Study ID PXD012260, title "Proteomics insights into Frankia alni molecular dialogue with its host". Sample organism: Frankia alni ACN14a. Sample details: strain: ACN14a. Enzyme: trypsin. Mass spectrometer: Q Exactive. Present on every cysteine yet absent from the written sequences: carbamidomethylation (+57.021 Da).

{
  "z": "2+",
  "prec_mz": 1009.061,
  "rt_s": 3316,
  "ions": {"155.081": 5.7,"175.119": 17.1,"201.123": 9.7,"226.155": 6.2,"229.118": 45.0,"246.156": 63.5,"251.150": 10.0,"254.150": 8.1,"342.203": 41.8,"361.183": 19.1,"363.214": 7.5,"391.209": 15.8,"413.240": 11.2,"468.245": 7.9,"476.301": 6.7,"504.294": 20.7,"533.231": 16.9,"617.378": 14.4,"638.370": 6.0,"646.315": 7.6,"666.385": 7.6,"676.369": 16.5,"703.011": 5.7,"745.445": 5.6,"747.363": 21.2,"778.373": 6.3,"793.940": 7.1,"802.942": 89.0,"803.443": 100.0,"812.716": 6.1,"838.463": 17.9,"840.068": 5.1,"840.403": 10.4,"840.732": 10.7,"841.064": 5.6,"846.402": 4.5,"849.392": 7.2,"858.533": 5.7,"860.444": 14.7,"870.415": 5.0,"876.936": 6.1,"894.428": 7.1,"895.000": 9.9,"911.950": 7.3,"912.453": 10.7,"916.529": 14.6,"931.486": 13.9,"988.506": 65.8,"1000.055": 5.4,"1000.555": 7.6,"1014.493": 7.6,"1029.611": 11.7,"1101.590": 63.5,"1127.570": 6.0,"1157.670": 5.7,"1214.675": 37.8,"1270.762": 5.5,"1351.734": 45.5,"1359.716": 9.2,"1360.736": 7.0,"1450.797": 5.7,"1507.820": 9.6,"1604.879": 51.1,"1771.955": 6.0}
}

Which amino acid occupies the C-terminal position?
R, that is, arginine.

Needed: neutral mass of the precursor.
It comes to 2016.107 Da, via (m/z − 1.00728) × 2.

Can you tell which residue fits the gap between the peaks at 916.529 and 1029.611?
For a gap of 113.082, the match is leucine or isoleucine (L/I), with residue mass 113.084.

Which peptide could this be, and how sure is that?
VELAPGVHLLGAITIGDDAR (0.99)

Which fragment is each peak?
y1 +R (175.119), y2 +A (246.156), y3 +D (361.183), y5 +GD (533.231), y6 +I (646.315), y7 +T (747.363), y8 +I (860.444), y9 +A (931.486), y10 +G (988.506), y11 +L (1101.590), y12 +L (1214.675), y13 +H (1351.734), y13 2+ (676.369), y14 +V (1450.797), y15 +G (1507.820), y16 +P (1604.879), y16 2+ (802.942), y17 2+ +A (838.463), y18 2+ +L (895.000), b2 +VE (229.118), b3 +L (342.203), b4 +A (413.240), b7 +PGV (666.385), b8 +H (803.443), b9 +L (916.529), b10 +L (1029.611), b12 +GA (1157.670), b13 +I (1270.762), b18 (1771.955), y16-H2O 2+ (793.940), a2 (201.123), p-H2O 2+ (1000.055), p-NH3 2+ (1000.555), internal-PG (155.081), internal-HL (251.150), internal-PGV (254.150), internal-PGVH (391.209), internal-PGVHL (504.294), internal-PGVHLL (617.378)

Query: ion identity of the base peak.
The peak at m/z 803.443 belongs to b8, i.e. the first 8 residues (VELAPGVH), charge 1+.

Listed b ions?
b2, b3, b4, b7, b8, b9, b10, b12, b13 and b18.

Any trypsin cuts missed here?
No, none.

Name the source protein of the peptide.
Serine O-acetyltransferase (FRAAL6257, Q0RCE5), residues 184 to 203.